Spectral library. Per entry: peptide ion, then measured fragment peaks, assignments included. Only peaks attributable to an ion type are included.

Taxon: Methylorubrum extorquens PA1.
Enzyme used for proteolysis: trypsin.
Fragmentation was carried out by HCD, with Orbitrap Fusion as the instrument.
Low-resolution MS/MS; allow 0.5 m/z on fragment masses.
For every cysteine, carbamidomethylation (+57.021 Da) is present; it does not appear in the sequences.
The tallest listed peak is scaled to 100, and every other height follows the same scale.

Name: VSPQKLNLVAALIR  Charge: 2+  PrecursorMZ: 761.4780
157.17 3% (y1-H2O)
169.13 6% (b2-H2O)
175.20 4% (y1)
187.13 3% (b2)
288.39 3% (y2)
543.44 10% (y5)
642.34 10% (y6)
653.39 5% (b6)
668.60 100% (y12++)
712.15 17% (y13++)
752.46 10% (precursor-H2O++)
755.58 8% (y7)
756.43 3% (y7 isotope)
869.68 18% (y8)
870.56 3% (y8 isotope)
880.59 4% (b8)
982.78 28% (y9)
983.74 8% (y9 isotope)
1110.88 15% (y10)
1111.69 12% (y10 isotope)
Certainty: firm

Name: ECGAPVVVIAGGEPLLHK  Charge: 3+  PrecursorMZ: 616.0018
147.12 17% (y1)
284.16 28% (y2)
329.14 67% (b3-H2O)
567.42 19% (y11++)
573.37 49% (y17+++)
607.37 40% (y5)
685.45 28% (a7)
713.45 36% (b7)
812.51 50% (b8)
813.51 23% (b8 isotope)
850.54 100% (y8)
851.51 55% (y8 isotope)
921.61 56% (y9)
1034.65 23% (y10)
Certainty: firm

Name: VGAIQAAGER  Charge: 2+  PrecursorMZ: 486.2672
129.11 18% (a2)
157.12 64% (b2)
175.18 15% (y1)
228.08 55% (b3)
286.22 6% (y2-H2O)
307.21 15% (y6-H2O++)
341.34 8% (b4)
361.17 26% (y3)
408.38 17% (y8++)
432.25 42% (y4)
433.12 5% (y4 isotope)
477.31 21% (precursor-H2O++)
503.38 91% (y5)
504.32 13% (y5 isotope)
631.31 100% (y6)
632.19 27% (y6 isotope)
744.50 28% (y7)
745.52 14% (y7 isotope)
815.51 12% (y8)
872.49 24% (y9)
Certainty: firm

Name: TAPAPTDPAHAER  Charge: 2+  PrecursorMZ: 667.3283
145.05 5% (a2)
173.11 3% (b2)
175.13 2% (y1)
270.01 6% (b3)
340.98 38% (b4 or y6++)
375.23 4% (y3)
497.29 100% (y9++)
512.38 2% (y4)
532.92 11% (y10++)
581.41 44% (y11++)
680.38 29% (y6)
681.29 4% (y6 isotope)
795.47 9% (y7)
896.44 5% (y8)
897.54 3% (y8 isotope)
993.45 27% (y9)
994.45 12% (y9 isotope)
1064.55 3% (y10)
Certainty: firm

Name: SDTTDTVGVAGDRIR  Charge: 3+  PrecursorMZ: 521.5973
175.05 26% (y1 or a2)
185.08 5% (b2-H2O)
203.13 24% (b2)
304.13 6% (b3)
422.19 30% (y8++)
444.17 10% (y3)
471.87 23% (y9++)
580.01 100% (y11++)
621.38 13% (b6 or y12-H2O++)
630.50 90% (y12++)
680.97 83% (y13++)
738.61 26% (y14++)
Certainty: firm

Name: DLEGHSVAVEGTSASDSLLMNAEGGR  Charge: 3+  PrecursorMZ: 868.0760
175.16 21% (y1)
289.13 52% (y3)
418.29 32% (y4)
489.21 28% (y5)
603.44 18% (y6)
734.40 100% (y7)
735.53 43% (y7 isotope)
809.49 25% (b8)
847.50 77% (y8)
848.41 30% (y8 isotope)
908.46 47% (b9)
1037.60 21% (b10)
1047.54 28% (y10)
1048.50 11% (y10 isotope)
Certainty: firm